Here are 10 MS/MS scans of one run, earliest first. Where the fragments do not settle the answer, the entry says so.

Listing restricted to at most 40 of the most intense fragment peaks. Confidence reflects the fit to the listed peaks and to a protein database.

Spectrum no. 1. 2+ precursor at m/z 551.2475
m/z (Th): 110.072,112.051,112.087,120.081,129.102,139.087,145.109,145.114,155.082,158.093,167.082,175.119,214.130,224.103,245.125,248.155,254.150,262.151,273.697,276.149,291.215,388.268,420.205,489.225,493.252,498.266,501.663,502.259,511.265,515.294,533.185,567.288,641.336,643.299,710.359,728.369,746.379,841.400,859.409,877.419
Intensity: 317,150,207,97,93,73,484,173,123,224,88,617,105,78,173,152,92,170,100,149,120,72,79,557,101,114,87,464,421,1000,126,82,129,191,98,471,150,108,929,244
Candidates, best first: {"[+144.1021]-MSGS[+79.9663]PGVSR": "firm"}
Annotation: 175.12 (y1) | 262.15 (y2) | 515.29 (y5) | 276.15 (b1) | 420.21 (b3) | 158.09 (y1-NH3) | 245.13 (y2-NH3) | 498.27 (y5-NH3) | 641.34 (y7-H3PO4) | 728.37 (y8-H3PO4) | 489.23 (b4-H3PO4) | 643.30 (b6-H3PO4) | 248.16 (a1) | 502.26 (precursor-H3PO4 2+) | 155.08 (internal PG) | 254.15 (internal PGV) | 112.09 (imm(R-NH3)) | 145.11 (intact tag)

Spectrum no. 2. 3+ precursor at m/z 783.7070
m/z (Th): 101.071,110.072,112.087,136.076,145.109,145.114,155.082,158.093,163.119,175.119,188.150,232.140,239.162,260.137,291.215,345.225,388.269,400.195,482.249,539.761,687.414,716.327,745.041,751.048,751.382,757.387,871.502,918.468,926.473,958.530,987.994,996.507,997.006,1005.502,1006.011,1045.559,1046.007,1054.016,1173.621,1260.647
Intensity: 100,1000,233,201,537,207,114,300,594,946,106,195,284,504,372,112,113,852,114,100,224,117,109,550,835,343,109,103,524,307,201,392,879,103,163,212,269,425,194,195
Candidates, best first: {"[+144.1021]-DAS[+79.9663]PGRGSHSQSSSPGALTLGR": "firm"}
Annotation: 175.12 (y1) | 232.14 (y2) | 345.23 (y3) | 687.41 (y7) | 871.50 (y9) | 958.53 (y10) | 1045.56 (y11) | 1173.62 (y12) | 1260.65 (y13) | 926.47 (y19 2+) | 260.14 (b1) | 158.09 (y1-NH3) | 996.51 (y21-H3PO4 2+) | 400.20 (b3-H3PO4) | 539.76 (b10-H3PO4 2+) | 751.05 (precursor-H3PO4 3+) | 155.08 (internal PG) | 101.07 (imm(Q)) | 110.07 (imm(H)) | 112.09 (imm(R-NH3)) | 145.11 (intact tag) | 751.38 (precursor-H3PO4 3+ M+1) | 997.01 (y21-H3PO4 2+ M+1)

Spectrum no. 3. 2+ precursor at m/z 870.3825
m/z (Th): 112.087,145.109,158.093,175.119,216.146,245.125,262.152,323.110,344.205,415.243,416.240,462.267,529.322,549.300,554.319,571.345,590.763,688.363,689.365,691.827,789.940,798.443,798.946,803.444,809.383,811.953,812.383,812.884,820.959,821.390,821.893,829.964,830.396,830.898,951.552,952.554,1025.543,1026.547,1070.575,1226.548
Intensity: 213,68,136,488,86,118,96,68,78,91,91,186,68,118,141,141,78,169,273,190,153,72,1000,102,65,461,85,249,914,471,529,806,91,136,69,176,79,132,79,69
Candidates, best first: {"[+144.1021]-DRFSNS[+79.9663]MESLSSR": "tentative", "[+144.1021]-DRFS[+79.9663]NSMESLSSR": "speculative"}
The peaks do not settle the modification site.
Annotation for the first candidate: 175.12 (y1) | 262.15 (y2) | 462.27 (y4) | 549.30 (y5) | 809.38 (y7) | 416.24 (b2) | 158.09 (y1-NH3) | 245.13 (y2-NH3) | 1226.55 (y11-H3PO4) | 691.83 (y12-H3PO4 2+) | 590.76 (b9-H3PO4 2+) | 821.39 (precursor-H3PO4 2+) | 112.09 (imm(R-NH3)) | 145.11 (intact tag) | 821.89 (precursor-H3PO4 2+ M+1)

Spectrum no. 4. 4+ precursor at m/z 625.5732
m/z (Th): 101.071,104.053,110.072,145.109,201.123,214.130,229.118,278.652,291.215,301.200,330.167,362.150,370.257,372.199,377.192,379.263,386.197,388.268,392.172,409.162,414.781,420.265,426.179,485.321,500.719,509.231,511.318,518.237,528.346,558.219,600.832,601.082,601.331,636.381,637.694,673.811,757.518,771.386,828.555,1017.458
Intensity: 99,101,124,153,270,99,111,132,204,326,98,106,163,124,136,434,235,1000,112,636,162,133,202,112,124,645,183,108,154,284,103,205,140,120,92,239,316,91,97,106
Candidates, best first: {"[+144.1021]-GRS[+79.9663]ESQMDITDINAPK[+144.1021]PK[+144.1021]": "firm"}
Annotation: 291.22 (y1) | 388.27 (y2) | 757.52 (y4) | 379.26 (y4 2+) | 828.56 (y5) | 414.78 (y5 2+) | 528.35 (y7 2+) | 636.38 (y9 2+) | 558.22 (b8 2+) | 370.26 (y2-H2O) | 214.13 (b3-H3PO4 2+) | 278.65 (b4-H3PO4 2+) | 362.15 (b5-H2O 2+) | 771.39 (b6-H3PO4) | 386.20 (b6-H3PO4 2+) | 426.18 (b6-H2O 2+) | 1017.46 (b8-H3PO4) | 509.23 (b8-H3PO4 2+) | 673.81 (b11-H3PO4 2+) | 601.08 (precursor-H3PO4 4+) | 201.12 (internal DI-CO) | 229.12 (internal DI) | 330.17 (internal DIT) | 101.07 (imm(Q)) | 104.05 (imm(M)) | 145.11 (intact tag) | 601.33 (precursor-H3PO4 4+ M+1)

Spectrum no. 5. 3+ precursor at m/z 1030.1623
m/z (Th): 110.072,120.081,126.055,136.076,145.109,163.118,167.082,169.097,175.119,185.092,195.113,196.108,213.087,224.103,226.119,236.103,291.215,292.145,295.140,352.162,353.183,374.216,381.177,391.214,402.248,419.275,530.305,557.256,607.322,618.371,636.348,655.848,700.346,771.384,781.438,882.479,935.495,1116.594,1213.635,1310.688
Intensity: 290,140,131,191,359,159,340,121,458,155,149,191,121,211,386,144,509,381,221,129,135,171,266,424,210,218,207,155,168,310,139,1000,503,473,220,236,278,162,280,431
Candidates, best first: {"[+144.1021]-M[+15.9949]VPPDAPS[+79.9663]SVSTGSPQPPSFTYAQQK[+144.1021]": "speculative", "[+144.1021]-M[+15.9949]VPPDAPSS[+79.9663]VSTGSPQPPSFTYAQQK[+144.1021]": "speculative", "[+144.1021]-M[+15.9949]VPPDAPSSVSTGS[+79.9663]PQPPSFTYAQQK[+144.1021]": "speculative", "[+144.1021]-M[+15.9949]VPPDAPSSVS[+79.9663]TGSPQPPSFTYAQQK[+144.1021]": "speculative"}
The peaks do not settle the modification site.
Annotation for the first candidate: 291.22 (y1) | 419.28 (y2) | 618.37 (y4) | 781.44 (y5) | 882.48 (y6) | 1213.64 (y9) | 607.32 (y9 2+) | 1310.69 (y10) | 655.85 (y10 2+) | 292.15 (b1) | 391.21 (b2) | 700.35 (b5) | 771.38 (b6) | 402.25 (y2-NH3) | 530.31 (y3-NH3) | 636.35 (b5-CH4SO) | 167.08 (internal SP-H2O) | 169.10 (internal AP) | 185.09 (internal SP) | 195.11 (internal PP) | 213.09 (internal PD) | 226.12 (internal PQ) | 381.18 (internal PPDA) | 120.08 (imm(F)) | 136.08 (imm(Y)) | 145.11 (intact tag)

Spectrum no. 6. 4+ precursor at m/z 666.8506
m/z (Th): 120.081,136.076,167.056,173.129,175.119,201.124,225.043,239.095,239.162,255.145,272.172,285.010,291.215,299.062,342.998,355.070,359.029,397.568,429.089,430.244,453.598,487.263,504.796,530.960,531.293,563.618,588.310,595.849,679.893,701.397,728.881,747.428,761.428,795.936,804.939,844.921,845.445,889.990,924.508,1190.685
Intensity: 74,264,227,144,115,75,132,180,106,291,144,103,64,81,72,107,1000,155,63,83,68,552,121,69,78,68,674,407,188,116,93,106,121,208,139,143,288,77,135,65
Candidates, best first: {"[+144.1021]-K[+144.1021]GSFSGRLS[+79.9663]PAYSLGSLTGASPR": "good"}
Annotation: 175.12 (y1) | 272.17 (y2) | 430.24 (y4) | 487.26 (y5) | 588.31 (y6) | 701.40 (y7) | 845.45 (y9) | 504.80 (b7 2+) | 728.88 (b11 2+) | 255.15 (y2-NH3) | 1190.69 (b9-H3PO4) | 595.85 (b9-H3PO4 2+) | 679.89 (b11-H3PO4 2+) | 761.43 (b12-H3PO4 2+) | 804.94 (b13-H3PO4 2+) | 844.92 (b13-H2O 2+) | 889.99 (b15-H3PO4 2+) | 173.13 (internal SL-CO) | 201.12 (internal SL) | 120.08 (imm(F)) | 136.08 (imm(Y))

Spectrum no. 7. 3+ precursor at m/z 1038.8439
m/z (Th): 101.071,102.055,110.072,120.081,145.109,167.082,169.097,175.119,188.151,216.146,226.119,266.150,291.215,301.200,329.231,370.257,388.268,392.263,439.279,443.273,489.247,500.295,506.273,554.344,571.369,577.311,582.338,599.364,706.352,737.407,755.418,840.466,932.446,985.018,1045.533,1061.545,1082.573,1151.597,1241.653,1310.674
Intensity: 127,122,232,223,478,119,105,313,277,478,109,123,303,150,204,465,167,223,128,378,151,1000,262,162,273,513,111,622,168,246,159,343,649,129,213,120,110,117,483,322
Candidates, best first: {"[+144.1021]-ALNGVSS[+79.9663]PVSSNPK[+144.1021]S[+79.9663]PVLPEEAPFSR": "good", "[+144.1021]-ALNGVS[+79.9663]SPVSSNPK[+144.1021]S[+79.9663]PVLPEEAPFSR": "speculative"}
The peaks do not settle the modification site.
Annotation for the first candidate: 175.12 (y1) | 506.27 (y4) | 577.31 (y5) | 706.35 (y6) | 932.45 (y8) | 1045.53 (y9) | 1241.65 (y11) | 216.15 (b1) | 329.23 (b2) | 443.27 (b3) | 500.30 (b4) | 599.36 (b5) | 489.25 (y4-NH3) | 1310.67 (y12-H3PO4) | 840.47 (y14-H3PO4 2+) | 1082.57 (y19-H3PO4 2+) | 582.34 (b5-NH3) | 755.42 (b7-H3PO4) | 188.15 (a1) | 571.37 (a5) | 169.10 (internal AP) | 370.26 (internal PK[+144.1021]) | 102.06 (imm(E)) | 120.08 (imm(F)) | 145.11 (intact tag)

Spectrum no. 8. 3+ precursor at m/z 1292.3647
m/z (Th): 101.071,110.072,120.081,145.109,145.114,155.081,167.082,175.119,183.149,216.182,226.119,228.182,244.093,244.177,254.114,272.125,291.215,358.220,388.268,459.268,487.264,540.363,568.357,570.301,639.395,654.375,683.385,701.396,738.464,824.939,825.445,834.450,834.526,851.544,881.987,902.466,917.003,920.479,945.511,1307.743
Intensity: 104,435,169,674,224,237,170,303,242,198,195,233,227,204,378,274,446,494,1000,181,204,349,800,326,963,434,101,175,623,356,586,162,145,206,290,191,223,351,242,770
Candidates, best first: {"[+144.1021]-VGGPLAVLGPS[+79.9663]RSSEDLAGPLPSSVPSSTTSSK[+144.1021]PK[+144.1021]": "speculative", "[+144.1021]-VGGPLAVLGPSRSS[+79.9663]EDLAGPLPSSVPSSTTSSK[+144.1021]PK[+144.1021]": "speculative", "[+144.1021]-VGGPLAVLGPSRS[+79.9663]SEDLAGPLPSSVPSSTTSSK[+144.1021]PK[+144.1021]": "speculative"}
The peaks do not settle the modification site.
Annotation for the first candidate: 291.22 (y1) | 388.27 (y2) | 834.53 (y5) | 1307.74 (y10) | 654.38 (y10 2+) | 244.18 (b1) | 358.22 (b3) | 568.36 (b5) | 639.40 (b6) | 738.46 (b7) | 851.54 (b8) | 824.94 (b16-H3PO4 2+) | 917.00 (b18-H3PO4 2+) | 945.51 (b19-H3PO4 2+) | 216.18 (a1) | 540.36 (a5) | 155.08 (internal GP) | 226.12 (internal AGP) | 254.11 (internal PSS-H2O) | 272.13 (internal PSS) | 145.11 (intact tag) | 825.45 (b16-H3PO4 2+ M+1)

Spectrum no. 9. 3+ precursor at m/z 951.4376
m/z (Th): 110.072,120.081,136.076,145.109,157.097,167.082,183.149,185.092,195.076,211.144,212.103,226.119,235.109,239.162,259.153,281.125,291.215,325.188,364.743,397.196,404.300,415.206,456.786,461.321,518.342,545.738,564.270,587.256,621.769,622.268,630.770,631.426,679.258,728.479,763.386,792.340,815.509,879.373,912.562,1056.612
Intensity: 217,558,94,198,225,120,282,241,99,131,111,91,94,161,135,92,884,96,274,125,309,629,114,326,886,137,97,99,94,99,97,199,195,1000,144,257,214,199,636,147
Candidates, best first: {"[+144.1021]-NSS[+79.9663]PS[+79.9663]ISPNTSFASDGSPSPLGGIK[+144.1021]": "fair", "[+144.1021]-NS[+79.9663]SPS[+79.9663]ISPNTSFASDGSPSPLGGIK[+144.1021]": "speculative", "[+144.1021]-NSS[+79.9663]PSIS[+79.9663]PNTSFASDGSPSPLGGIK[+144.1021]": "speculative"}
The peaks do not settle the modification site.
Annotation for the first candidate: 291.22 (y1) | 404.30 (y2) | 461.32 (y3) | 518.34 (y4) | 631.43 (y5) | 728.48 (y6) | 364.74 (y6 2+) | 815.51 (y7) | 912.56 (y8) | 456.79 (y8 2+) | 1056.61 (y10) | 259.15 (b1) | 415.21 (b3-H3PO4) | 679.26 (b5-H3PO4) | 792.34 (b6-H3PO4) | 879.37 (b7-H3PO4) | 157.10 (internal SP-CO) | 167.08 (internal SP-H2O) | 183.15 (internal PL-CO) | 185.09 (internal SP) | 211.14 (internal PL) | 212.10 (internal PN) | 235.11 (internal SF) | 325.19 (internal PLGG) | 120.08 (imm(F)) | 145.11 (intact tag)

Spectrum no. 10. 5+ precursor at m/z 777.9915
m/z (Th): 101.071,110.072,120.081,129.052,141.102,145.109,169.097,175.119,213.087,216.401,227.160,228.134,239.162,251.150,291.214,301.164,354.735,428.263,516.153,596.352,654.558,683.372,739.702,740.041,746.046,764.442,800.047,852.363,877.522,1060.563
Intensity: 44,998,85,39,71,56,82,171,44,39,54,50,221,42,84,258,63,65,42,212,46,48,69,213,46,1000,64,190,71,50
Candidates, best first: {"[+144.1021]-SS[+79.9663]PQLDPLRK[+144.1021]S[+79.9663]PTMEQAVQTASAHLPAPAPVGR": "speculative", "[+144.1021]-SS[+79.9663]PQLDPLRK[+144.1021]SPTMEQAVQTAS[+79.9663]AHLPAPAPVGR": "speculative", "[+144.1021]-S[+79.9663]SPQLDPLRK[+144.1021]S[+79.9663]PTMEQAVQTASAHLPAPAPVGR": "speculative"}
The peaks do not settle the modification site.
Annotation for the first candidate: 175.12 (y1) | 428.26 (y4) | 596.35 (y6) | 764.44 (y8) | 877.52 (y9) | 852.36 (b6) | 301.16 (b2-H3PO4) | 141.10 (internal PA-CO) | 169.10 (internal PA) | 213.09 (internal DP) | 228.13 (internal VQ) | 251.15 (internal HL) | 101.07 (imm(Q)) | 110.07 (imm(H)) | 145.11 (intact tag)

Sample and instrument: Organism of origin: Mus musculus. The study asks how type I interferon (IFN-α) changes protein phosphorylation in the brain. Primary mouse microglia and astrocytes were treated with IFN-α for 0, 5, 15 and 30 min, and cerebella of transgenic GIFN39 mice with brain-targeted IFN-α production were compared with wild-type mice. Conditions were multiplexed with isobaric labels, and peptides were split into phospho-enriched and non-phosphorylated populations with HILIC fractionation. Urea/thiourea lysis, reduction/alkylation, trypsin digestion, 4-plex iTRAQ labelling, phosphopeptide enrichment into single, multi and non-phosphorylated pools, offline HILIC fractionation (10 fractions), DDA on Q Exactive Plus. The sample: material: primary astrocytes; extract: singly phosphorylated peptides; fraction: 2. Digestion of the proteins employed trypsin.